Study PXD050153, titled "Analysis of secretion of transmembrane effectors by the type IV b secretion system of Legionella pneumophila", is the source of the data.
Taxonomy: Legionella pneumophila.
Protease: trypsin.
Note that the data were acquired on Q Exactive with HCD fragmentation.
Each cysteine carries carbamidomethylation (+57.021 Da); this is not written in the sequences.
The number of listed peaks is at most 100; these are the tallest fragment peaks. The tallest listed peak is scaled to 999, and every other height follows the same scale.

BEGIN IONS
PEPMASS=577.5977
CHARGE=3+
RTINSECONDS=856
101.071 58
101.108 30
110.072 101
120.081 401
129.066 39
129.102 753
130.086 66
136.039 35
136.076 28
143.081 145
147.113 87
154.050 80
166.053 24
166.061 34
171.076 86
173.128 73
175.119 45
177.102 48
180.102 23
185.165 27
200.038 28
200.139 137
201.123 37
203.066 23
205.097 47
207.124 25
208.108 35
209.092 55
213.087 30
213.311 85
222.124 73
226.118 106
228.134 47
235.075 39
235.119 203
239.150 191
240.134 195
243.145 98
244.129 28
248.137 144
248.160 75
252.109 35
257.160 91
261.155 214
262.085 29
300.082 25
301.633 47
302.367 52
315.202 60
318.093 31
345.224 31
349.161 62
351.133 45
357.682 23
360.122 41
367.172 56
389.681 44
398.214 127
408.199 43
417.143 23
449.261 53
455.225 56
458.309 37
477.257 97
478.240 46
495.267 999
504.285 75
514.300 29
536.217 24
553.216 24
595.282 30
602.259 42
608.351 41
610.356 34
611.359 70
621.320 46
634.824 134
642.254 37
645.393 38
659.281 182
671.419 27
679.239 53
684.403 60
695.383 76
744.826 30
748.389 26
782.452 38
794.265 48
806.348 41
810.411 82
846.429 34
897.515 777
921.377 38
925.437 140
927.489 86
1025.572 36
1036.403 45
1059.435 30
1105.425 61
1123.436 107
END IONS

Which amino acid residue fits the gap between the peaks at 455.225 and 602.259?
The residue matching the gap of 147.034 is methionine (M) with oxidation, residue mass 147.035.

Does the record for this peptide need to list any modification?
Affirmative: oxidation on M5.

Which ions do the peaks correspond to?
y1 +K 147.113, y2 +N 261.155, y3 +H 398.214, y4 +P 495.267, y4(2+) 248.137, y5 +I 608.351, y6 +S 695.383, y7 +D 810.411, y8 +D 925.437, y13(2+) 744.826, b2 +KN 243.145, b4 +PD 455.225, b5 +M[Oxidation] 602.259, b5(2+) 301.633, b6 +G 659.281, b7 +F 806.348, b8 +D 921.377, b9 +D 1036.403, b10 +S 1123.436, y1-H2O 129.102, y1-NH3 130.086, y2-NH3 244.129, y4-H2O 477.257, y4-NH3 478.240, b2-NH3 226.118, b6-CH4SO 595.282, b6-NH3 642.254, b10-CH4SO 1059.435, b10-H2O 1105.425, b10-H2O(2+) 553.216, a1 101.108, int. DDS-H2O 300.082, int. DDS 318.093, int. PHN 349.161, int. PDM[Oxidation] 360.122, int. PDM[Oxidation]G 417.143, int. PDM[Oxidation]GFD 679.239, immonium H 110.072, immonium F 120.081

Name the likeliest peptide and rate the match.
1) KNPDM[Oxidation]GFDDSIPHNK, high, 99%